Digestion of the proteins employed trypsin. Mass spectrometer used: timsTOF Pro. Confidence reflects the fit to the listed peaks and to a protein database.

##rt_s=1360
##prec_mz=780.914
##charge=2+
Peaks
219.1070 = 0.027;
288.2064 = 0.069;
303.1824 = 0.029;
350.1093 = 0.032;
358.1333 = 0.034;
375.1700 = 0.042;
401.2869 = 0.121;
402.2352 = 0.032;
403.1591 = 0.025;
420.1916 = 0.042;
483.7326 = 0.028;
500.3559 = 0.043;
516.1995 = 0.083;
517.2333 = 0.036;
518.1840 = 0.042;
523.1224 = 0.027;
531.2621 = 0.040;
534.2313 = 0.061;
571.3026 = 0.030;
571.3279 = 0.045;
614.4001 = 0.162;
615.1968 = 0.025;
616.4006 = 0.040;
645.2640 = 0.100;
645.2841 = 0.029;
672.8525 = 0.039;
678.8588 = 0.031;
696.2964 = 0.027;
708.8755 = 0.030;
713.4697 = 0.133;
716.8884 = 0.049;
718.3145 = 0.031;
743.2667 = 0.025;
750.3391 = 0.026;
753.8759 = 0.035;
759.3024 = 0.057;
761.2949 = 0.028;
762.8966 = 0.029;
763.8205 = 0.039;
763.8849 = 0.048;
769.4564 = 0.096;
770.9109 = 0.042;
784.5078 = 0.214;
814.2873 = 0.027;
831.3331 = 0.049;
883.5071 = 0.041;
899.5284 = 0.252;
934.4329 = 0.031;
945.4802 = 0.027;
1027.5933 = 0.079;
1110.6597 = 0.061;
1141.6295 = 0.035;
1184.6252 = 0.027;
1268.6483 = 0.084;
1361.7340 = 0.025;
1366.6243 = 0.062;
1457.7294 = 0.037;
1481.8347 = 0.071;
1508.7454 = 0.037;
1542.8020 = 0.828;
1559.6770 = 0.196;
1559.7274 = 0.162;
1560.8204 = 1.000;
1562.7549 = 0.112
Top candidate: QAGYNQDAVNVILR [high, 99%]
Mods: none; Theoretical neutral mass: 1559.8056 Da; Backbone bonds with an ion: 11 of 13; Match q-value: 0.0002; Neutral mass: 1559.813 Da; Order not fixed by the main ion series: G3-Y4, L13-R14
Annotated peaks: 288.2064 y2 | 401.2869 y3 | 403.1591 b4-NH3 | 420.1916 b4 | 500.3559 y4 | 534.2313 b5 | 571.3279 y10 2+ | 614.4001 y5 | 645.2640 b6-NH3 | 672.8525 y12-NH3 2+ | 713.4697 y6 | 716.8884 y13 2+ | 759.3024 b7-H2O | 784.5078 y7 | 831.3331 b8-NH3 | 899.5284 y8 | 1027.5933 y9 | 1141.6295 y10 | 1361.7340 y12 | 1560.8204 p